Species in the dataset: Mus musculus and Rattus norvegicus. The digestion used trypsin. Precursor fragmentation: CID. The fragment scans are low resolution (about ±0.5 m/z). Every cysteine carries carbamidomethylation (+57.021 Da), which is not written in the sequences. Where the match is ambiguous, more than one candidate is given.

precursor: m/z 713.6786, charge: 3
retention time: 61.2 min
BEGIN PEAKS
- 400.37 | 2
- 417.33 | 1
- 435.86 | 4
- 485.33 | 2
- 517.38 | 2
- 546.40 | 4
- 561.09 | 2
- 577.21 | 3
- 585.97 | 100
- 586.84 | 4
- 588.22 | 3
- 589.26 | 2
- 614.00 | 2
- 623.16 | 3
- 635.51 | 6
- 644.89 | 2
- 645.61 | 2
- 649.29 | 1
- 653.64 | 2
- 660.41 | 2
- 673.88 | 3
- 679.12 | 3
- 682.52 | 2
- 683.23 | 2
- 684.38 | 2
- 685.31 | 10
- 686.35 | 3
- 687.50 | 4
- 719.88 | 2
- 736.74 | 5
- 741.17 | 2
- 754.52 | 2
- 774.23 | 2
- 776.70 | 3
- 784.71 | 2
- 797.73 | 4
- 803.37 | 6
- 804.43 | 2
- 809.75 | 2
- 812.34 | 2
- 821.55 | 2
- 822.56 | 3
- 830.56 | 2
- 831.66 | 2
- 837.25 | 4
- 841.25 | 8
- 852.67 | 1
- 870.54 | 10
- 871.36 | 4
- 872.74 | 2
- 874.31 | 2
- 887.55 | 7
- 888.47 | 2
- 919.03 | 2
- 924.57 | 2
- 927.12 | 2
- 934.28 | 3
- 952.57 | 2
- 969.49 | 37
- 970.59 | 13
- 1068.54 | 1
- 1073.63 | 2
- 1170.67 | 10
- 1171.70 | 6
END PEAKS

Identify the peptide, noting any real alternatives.
- AGDCLANPAVPWGQGVEIER (prob. 99%)

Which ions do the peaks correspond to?
b10++ 485.33, b5+ 517.38, y4+ 546.40, y10++ 585.97, b6+ 588.22, y11++ 635.51, b7-NH3+ 685.31, b7-NH3+ 13C 686.35, y14++ 776.70, y7+ 830.56, b9+ or y8-NH3+ 870.54, y8+ 887.55, y8+ 13C 888.47, b10+ 969.49, b10+ 13C 970.59, y10+ 1170.67, y10+ 13C 1171.70

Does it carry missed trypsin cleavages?
Missed cleavages: none.

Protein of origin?
Glutamate receptor 2 (Gria2, P23819, Mus musculus), residues 327 to 346; number of other genes with the same peptide: 1.

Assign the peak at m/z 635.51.
m/z 635.51 = y11++; the last 11 residues (VPWGQGVEIER), charge 2+.

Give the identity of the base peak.
m/z 585.97 is assigned as y10++, that is, the last 10 residues (PWGQGVEIER), charge 2+.